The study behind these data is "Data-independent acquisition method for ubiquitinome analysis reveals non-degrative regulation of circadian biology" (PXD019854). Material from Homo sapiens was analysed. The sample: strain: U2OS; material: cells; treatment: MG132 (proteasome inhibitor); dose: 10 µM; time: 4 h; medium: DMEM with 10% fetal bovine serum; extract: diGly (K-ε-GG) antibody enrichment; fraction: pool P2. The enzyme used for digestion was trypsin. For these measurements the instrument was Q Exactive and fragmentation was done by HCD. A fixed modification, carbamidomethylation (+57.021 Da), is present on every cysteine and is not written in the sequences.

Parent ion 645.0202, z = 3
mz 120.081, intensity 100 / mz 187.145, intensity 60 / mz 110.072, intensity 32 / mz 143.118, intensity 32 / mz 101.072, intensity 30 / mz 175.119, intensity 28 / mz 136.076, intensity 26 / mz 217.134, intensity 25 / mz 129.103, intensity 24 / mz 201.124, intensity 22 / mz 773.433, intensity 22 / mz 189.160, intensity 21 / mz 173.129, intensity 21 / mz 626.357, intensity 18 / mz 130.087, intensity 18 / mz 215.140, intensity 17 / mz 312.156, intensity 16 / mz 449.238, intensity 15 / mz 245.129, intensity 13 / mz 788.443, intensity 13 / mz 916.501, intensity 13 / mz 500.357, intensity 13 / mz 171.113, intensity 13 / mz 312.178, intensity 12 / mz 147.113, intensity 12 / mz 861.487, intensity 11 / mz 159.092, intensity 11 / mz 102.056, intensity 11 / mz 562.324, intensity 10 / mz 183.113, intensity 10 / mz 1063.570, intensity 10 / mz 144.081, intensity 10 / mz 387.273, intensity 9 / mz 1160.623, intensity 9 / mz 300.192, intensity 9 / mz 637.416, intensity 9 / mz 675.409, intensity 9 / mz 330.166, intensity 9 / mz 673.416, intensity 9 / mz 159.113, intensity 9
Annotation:
  175.119 y1 +R
  312.178 y2 +H
  449.238 y3 +H
  562.324 y4 +I
  675.409 y5 +L
  861.487 y6 +W
  101.072 immonium Q
  110.072 immonium H
  159.092 immonium W
ID: SQQSVQTLSLWLIHHR, 90%
Modifications: none | Precursor mass error: +3.0 ppm | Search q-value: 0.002 | Observed mass: 1932.039 Da